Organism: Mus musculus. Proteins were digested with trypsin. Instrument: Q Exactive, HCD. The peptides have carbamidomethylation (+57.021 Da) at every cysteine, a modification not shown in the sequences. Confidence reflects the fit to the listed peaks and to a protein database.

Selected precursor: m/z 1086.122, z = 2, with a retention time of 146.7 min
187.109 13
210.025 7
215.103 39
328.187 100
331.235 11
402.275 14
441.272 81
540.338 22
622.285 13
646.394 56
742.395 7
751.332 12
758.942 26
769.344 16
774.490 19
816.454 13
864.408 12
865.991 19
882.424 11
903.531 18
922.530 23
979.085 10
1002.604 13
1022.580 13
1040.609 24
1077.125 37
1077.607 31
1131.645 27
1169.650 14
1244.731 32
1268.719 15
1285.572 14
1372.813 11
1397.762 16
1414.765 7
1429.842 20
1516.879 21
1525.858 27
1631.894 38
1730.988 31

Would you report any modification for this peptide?
No, none.

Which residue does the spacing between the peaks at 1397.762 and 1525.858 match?
The separation is 128.096, consistent with lysine (K) at residue mass 128.095.

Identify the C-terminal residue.
The residue is lysine (K).

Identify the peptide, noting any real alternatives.
DVIIVDSGKIEVEKPFAIAK - 99%

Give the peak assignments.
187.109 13 a2
210.025 7 ?
215.103 39 b2
328.187 100 b3
331.235 11 y3
402.275 14 y4
441.272 81 b4
540.338 22 b5
622.285 13 ?
646.394 56 y6
742.395 7 b7
751.332 12 ?
758.942 26 y14^2
769.344 16 ?
774.490 19 y7
816.454 13 y15^2
864.408 12 ?
865.991 19 y16^2
882.424 11 ?
903.531 18 y8
922.530 23 y17^2
979.085 10 y18^2
1002.604 13 y9
1022.580 13 b10-H2O
1040.609 24 b10
1077.125 37 precursor-H2O^2
1077.607 31 precursor-NH3^2
1131.645 27 y10
1169.650 14 b11
1244.731 32 y11
1268.719 15 b12
1285.572 14 ?
1372.813 11 y12
1397.762 16 b13
1414.765 7 ?
1429.842 20 y13
1516.879 21 y14
1525.858 27 b14
1631.894 38 y15
1730.988 31 y16

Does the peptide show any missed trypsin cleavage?
1 found, after K9.

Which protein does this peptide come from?
Peptidyl-prolyl cis-trans isomerase B (Ppib, P24369), residues 196 to 215.

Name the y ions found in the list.
y3, y4, y6, y7, y8, y9, y10, y11, y12, y13, y14, y15, y16, y17 and y18.